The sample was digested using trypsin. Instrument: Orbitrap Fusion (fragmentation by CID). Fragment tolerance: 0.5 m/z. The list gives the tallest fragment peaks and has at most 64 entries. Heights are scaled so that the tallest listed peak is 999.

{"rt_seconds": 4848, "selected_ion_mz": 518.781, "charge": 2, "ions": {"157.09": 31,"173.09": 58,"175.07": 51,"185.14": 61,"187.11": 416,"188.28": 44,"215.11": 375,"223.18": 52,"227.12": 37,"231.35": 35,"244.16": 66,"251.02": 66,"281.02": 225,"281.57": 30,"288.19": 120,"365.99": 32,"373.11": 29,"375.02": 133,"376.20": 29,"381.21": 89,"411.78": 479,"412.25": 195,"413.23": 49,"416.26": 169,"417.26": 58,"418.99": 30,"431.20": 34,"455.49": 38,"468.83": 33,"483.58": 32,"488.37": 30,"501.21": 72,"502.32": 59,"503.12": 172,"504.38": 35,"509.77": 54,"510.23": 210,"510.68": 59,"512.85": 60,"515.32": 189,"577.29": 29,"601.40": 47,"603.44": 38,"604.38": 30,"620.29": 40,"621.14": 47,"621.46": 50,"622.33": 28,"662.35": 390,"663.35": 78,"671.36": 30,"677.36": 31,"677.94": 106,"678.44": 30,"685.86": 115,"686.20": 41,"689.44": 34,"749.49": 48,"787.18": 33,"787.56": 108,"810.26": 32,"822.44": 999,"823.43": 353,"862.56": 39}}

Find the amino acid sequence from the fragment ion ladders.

The precursor is at m/z 518.781, its charge is 2+, and its neutral mass is 1035.547 Da.

y series, reading in from the C-terminus, initial value water plus a proton (19.018):
y1 175.07: +156.05 = R
y2 288.19: +113.12 = L/I
y3 416.26: +128.07 = K/Q
y4 515.32: +99.06 = V
y5 662.35: +147.03 = F
y6 822.44: +160.09 = C(+57.02)
Step from the last y ion to MH+: 214.11 = perhaps D + V, or L/I + T (order unknown)

b ions in order from the N-terminus, measured from a proton (1.007):
b2 215.11: +214.10 = perhaps D + V, or L/I + T (order unknown)
b3 375.02: +159.91 = C(+57.02)
b ion 749.49: +374.47 = unidentified residues
b ion 862.56: +113.07 = L/I
Subtracting water and the last b ion from MH+: 155.98 = R

These singly charged ions give only part of the sequence: (214.10 Da)C[+57.0215]FV(K/Q)LR. L is written for L/I.

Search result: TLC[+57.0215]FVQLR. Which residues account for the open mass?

214.10 Da is TL, whose residues add up to 214.132.
Total: 1035.554 Da calculated, 1035.547 Da from the precursor.

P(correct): 0.99
Annotation: 157.09 (y1-H2O) | 175.07 (y1) | 187.11 (a2) | 215.11 (b2) | 288.19 (y2) | 375.02 (b3) | 376.20 (b3 13C) | 411.78 (y6²⁺) | 416.26 (y3) | 417.26 (y3 13C) | 515.32 (y4) | 662.35 (y5) | 663.35 (y5 13C) | 749.49 (b6) | 822.44 (y6) | 823.43 (y6 13C) | 862.56 (b7)